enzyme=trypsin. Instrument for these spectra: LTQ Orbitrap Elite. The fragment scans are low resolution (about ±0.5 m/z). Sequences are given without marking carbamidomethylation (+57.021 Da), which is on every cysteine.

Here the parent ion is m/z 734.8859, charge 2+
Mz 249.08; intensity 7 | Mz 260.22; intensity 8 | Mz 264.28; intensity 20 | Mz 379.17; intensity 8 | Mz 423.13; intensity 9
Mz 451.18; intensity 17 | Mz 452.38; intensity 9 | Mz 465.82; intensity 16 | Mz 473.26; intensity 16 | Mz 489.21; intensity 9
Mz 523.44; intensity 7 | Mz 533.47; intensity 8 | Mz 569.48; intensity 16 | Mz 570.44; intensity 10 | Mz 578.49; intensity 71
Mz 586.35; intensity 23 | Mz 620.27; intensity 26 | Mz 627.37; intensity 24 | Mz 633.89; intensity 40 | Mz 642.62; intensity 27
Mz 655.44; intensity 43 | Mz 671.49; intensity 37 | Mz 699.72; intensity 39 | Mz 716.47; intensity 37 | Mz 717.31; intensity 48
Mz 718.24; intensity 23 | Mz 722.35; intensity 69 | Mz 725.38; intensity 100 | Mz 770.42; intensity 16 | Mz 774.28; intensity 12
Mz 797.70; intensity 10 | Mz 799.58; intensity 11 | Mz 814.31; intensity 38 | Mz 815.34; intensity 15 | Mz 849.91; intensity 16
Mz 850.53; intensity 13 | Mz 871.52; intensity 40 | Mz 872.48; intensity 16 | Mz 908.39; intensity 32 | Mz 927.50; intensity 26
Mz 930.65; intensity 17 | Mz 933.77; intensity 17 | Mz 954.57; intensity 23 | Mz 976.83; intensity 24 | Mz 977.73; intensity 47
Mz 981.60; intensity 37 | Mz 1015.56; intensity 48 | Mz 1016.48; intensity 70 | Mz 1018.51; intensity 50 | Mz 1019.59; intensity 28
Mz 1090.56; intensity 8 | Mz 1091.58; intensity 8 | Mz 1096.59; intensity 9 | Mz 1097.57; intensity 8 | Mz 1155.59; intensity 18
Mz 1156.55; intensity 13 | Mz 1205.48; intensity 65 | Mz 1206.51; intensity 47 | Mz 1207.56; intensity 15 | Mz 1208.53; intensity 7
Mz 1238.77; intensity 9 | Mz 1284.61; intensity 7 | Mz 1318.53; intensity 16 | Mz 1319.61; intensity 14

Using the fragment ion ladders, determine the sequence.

In neutral form, the 2+ precursor at m/z 734.8859 has a mass of 1467.757 Da.

We read the y series from the C-terminus, starting from water plus a proton (19.018):
y2 264.28: +245.26 = possibly M + N (order not shown)
y3 379.17: +114.89 = D
y5 655.44: +276.27 = possibly E + F, or E + M(+15.99), or L/I + Y (order not shown)
y6 770.42: +114.98 = D
y7 871.52: +101.10 = T
y8 1018.51: +146.99 = F
y9 1155.59: +137.08 = H
y10 1284.61: +129.02 = E
Step from the last y ion to MH+: 184.15 = possibly A + L/I, or P + S (order not shown)

For the b series, read from the N-terminus and start from a proton (1.007):
b? 451.18: +450.17 = an unresolved gap
b? 814.31: +363.13 = an unresolved gap
b? 927.50: +113.19 = L/I
b? 1090.56: +163.06 = Y
b? 1205.48: +114.92 = D
b? 1318.53: +113.05 = L/I
Taking water and the last b ion from MH+ leaves 132.22 = an unresolved gap

What the steps support is <184.15>EHFTDLYDL<132.22>; they leave the rest open. Each L may be isoleucine.

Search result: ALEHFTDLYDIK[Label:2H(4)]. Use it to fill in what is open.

184.15 = AL (calculated 184.121)
132.22 = K[Label:2H(4)] (calculated 132.120)
The peptide's calculated mass is 1467.755 Da.

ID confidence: 99%
Fragment ions:
ion	m/z
p-H2O²⁺	725.38
y9²⁺	578.49
b10	1205.48
y8	1018.51
b10+i	1206.51
y5	655.44
y7	871.52
y11²⁺	699.72
b7	814.31
y8+i	1019.59
b8	927.50
y2	264.28
y9	1155.59
b4	451.18
b11	1318.53
y7+i	872.48
y6	770.42
b7+i	815.34
b11+i	1319.61
y9+i	1156.55
a4	423.13
b9	1090.56
y3	379.17
y10	1284.61